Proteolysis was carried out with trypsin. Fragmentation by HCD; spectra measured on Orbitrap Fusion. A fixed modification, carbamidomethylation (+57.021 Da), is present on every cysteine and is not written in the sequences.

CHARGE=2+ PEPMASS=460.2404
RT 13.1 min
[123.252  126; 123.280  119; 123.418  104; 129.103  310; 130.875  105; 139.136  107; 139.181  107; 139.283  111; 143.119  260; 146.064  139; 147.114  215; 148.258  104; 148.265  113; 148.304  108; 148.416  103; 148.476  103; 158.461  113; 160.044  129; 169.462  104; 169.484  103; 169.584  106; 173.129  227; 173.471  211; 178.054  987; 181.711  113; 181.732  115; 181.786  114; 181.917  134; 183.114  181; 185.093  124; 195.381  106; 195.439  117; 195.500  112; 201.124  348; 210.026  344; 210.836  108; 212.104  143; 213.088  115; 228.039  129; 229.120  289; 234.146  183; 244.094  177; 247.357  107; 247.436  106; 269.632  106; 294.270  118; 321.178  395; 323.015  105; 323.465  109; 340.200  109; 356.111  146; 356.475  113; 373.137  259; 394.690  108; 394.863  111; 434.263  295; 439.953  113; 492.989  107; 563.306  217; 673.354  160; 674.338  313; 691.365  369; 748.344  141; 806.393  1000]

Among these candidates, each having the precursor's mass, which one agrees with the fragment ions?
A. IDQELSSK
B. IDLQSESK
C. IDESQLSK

Option A: IDQELSSK. Matches among the b and y ions: 8 for A, 5 for B and 5 for C.

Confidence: almost certain, 99%
Identified fragments:
- y1-H2O, 129.103
- y1, 147.114
- a2, 201.124
- b2, 229.120
- y2, 234.146
- y3, 321.178
- DQE internal, 373.137
- y4, 434.263
- y5, 563.306
- y6-H2O, 673.354
- y6-NH3, 674.338
- y6, 691.365
- y7, 806.393